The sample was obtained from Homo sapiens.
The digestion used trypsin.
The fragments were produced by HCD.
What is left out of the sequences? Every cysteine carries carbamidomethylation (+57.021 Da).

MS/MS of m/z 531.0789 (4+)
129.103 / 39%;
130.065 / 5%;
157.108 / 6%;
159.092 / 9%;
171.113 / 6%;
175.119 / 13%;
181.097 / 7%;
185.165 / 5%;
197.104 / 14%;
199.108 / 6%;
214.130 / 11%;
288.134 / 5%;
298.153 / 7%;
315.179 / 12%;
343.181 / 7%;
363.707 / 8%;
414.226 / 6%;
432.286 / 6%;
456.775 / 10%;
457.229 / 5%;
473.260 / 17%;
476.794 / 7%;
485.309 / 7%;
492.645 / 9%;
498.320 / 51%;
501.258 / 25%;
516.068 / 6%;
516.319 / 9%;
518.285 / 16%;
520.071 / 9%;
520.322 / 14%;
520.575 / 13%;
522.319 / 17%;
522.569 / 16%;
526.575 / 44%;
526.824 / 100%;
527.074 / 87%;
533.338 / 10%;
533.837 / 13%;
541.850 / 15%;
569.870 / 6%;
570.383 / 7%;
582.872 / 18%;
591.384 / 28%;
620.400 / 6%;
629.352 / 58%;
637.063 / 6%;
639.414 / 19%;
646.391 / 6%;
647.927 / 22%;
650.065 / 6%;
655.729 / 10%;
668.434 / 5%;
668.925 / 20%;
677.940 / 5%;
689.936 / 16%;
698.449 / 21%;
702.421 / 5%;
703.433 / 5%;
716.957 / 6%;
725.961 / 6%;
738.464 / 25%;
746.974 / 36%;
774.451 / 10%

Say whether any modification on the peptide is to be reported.
None.

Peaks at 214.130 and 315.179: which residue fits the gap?
The spacing comes out at 101.049. That corresponds to threonine (T), residue mass 101.048.

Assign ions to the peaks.
157.108 y1-H2O | 159.092 immonium W | 171.113 int(PT-CO) | 175.119 y1 | 181.097 int(PT-H2O) | 197.104 b2-NH3 | 199.108 int(PT) | 214.130 b2 | 288.134 int(TW) | 298.153 b3-NH3 | 315.179 b3 | 363.707 b6++ | 414.226 b7++ | 432.286 y11+++ | 473.260 a4 | 476.794 y8-NH3++ | 485.309 y8++ | 498.320 y13+++ | 501.258 b4 | 526.575 prec-H2O++++ | 526.824 prec-NH3++++ | 527.074 prec-NH3++++ 13C | 533.338 y9-NH3++ | 533.837 y9-NH3++ 13C | 541.850 y9++ | 582.872 y10-NH3++ | 591.384 y10++ | 629.352 b5 | 639.414 y11-NH3++ | 647.927 y11++ | 689.936 y12-NH3++ | 698.449 y12++ | 738.464 y13-NH3++ | 746.974 y13++

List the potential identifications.
GRTWKPTLVILRINRAAR
Match probability: 99%

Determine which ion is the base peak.
The peak at m/z 526.824 is the ion prec-NH3++++, which here means the whole peptide after loss of ammonia.